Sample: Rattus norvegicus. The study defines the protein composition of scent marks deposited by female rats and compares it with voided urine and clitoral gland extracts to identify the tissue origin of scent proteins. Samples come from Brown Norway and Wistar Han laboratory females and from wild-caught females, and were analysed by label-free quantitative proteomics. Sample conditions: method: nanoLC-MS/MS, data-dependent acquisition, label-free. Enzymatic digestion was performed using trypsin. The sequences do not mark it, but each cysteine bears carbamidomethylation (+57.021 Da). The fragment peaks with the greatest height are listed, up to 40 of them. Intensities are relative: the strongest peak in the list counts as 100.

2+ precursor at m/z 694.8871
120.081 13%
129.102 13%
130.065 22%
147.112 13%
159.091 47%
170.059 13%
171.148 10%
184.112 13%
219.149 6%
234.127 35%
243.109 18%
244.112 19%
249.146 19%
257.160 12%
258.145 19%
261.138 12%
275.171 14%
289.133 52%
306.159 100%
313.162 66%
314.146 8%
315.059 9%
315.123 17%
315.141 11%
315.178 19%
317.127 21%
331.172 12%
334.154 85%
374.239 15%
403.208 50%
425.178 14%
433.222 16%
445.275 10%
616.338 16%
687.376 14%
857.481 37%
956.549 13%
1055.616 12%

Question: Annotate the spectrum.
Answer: 120.081 -> imm(F), 129.102 -> y1-H2O, 147.112 -> y1, 159.091 -> imm(W), 243.109 -> internal AGN, 257.160 -> y2-H2O, 258.145 -> y2-NH3, 275.171 -> y2, 306.159 -> a2, 314.146 -> internal AGNA, 334.154 -> b2, 374.239 -> y3, 433.222 -> b3, 445.275 -> y4, 616.338 -> y6, 687.376 -> y7, 857.481 -> y9, 956.549 -> y10, 1055.616 -> y11

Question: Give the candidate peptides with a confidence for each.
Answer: WFVVGLAGNAVQK
Confidence: 0.99

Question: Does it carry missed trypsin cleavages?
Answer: None were missed.